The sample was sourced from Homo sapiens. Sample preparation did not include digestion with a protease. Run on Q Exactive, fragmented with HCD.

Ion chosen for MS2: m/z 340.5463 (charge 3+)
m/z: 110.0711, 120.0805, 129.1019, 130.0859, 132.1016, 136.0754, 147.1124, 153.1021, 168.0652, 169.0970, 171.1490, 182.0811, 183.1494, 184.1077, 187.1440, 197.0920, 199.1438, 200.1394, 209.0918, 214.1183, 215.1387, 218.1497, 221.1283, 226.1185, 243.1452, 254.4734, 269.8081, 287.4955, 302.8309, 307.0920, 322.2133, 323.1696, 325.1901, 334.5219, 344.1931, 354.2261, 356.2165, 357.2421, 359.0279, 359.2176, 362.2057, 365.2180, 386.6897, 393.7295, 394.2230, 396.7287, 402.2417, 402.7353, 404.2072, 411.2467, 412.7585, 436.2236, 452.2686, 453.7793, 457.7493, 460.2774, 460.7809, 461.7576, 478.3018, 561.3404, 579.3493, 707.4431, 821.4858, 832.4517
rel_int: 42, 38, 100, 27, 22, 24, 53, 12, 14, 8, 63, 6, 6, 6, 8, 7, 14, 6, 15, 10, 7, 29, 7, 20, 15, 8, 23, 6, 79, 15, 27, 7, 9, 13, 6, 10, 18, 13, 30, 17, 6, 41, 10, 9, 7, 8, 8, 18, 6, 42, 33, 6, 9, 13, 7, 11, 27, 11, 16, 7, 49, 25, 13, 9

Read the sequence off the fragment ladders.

The precursor m/z of 340.5463 at charge 3+ translates to a neutral mass of 1018.617 Da.

With water plus a proton (19.018) as the starting point, the y ladder from the C-terminus reads:
y1 147.1124: +128.0946 = K
y2 218.1497: +71.0373 = A
y3 365.2180: +147.0683 = F
y4 478.3018: +113.0838 = L/I
y5 579.3493: +101.0475 = T
y6 707.4431: +128.0938 = K
y7 821.4858: +114.0427 = N
Intact peptide (MH+) less the final y ion: 198.14 = a gap consistent with V + V

Partial sequence: {198.14}NKTLFAK. L is written for L/I.

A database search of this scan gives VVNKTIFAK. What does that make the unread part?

198.14 = VV (calculated 198.137)
The whole peptide comes to 1018.618 Da, against 1018.617 measured.

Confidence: firm
Fragment ions: 120.08 -> immonium F; 129.10 -> y1-H2O; 130.09 -> y1-NH3; 147.11 -> y1; 171.15 -> a2; 199.14 -> b2; 200.14 -> y2-H2O; 218.15 -> y2; 344.19 -> int NKT; 354.23 -> y6++; 362.21 -> int TIF; 365.22 -> y3; 402.24 -> y7-H2O++; 402.74 -> y7-NH3++; 411.25 -> y7++; 452.27 -> y8-NH3++; 460.78 -> y8++; 478.30 -> y4; 561.34 -> y5-H2O; 579.35 -> y5; 707.44 -> y6; 821.49 -> y7